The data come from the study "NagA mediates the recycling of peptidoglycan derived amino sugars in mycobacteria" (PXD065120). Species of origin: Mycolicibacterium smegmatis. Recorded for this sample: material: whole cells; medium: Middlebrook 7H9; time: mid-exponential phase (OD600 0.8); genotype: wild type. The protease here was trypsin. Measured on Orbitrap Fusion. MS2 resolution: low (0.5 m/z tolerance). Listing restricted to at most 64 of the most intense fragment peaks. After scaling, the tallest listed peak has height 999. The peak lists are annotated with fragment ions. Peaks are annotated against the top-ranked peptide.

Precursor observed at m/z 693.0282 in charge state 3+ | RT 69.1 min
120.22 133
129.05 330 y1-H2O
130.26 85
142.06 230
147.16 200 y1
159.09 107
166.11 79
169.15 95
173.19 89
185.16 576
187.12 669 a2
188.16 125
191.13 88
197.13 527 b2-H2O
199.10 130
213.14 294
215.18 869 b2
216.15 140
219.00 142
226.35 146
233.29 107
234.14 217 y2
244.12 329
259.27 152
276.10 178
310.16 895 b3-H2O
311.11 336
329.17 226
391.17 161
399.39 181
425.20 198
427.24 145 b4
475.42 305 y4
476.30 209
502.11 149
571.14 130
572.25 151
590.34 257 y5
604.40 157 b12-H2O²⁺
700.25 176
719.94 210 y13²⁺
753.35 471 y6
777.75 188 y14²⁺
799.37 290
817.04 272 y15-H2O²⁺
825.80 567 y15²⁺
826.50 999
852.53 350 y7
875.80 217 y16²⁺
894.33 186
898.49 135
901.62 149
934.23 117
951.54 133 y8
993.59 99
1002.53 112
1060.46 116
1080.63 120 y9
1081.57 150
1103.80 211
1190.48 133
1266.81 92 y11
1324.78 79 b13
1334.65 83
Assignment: ITIVPDDGGEEVVYDKLSK - 99%
Mods: none | Explained intensity: 48% | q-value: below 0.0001 | Source protein: DNA-directed RNA polymerase subunit beta' (rpoC, A0QS66) | Precursor neutral mass: 2076.063 Da | Order not fixed by the main ion series: I1-T2, D7-G8, G9-E10, K16-L17